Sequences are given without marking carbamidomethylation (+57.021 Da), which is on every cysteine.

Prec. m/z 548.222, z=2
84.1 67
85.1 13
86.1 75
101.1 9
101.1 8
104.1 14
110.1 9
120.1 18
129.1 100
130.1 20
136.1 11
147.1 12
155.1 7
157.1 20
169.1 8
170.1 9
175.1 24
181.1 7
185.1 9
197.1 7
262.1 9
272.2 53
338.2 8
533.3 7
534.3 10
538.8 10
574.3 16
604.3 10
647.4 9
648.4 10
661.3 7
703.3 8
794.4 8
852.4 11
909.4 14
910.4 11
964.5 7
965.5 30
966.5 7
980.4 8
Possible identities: no confident match

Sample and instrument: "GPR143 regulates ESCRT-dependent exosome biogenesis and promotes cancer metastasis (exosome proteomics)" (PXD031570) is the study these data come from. Origin (species): Homo sapiens. Sample details: strain: MCF7; material: exosomes. Instrument of acquisition: Q Exactive. Fragments were measured at unit resolution, so match them within 0.5 m/z.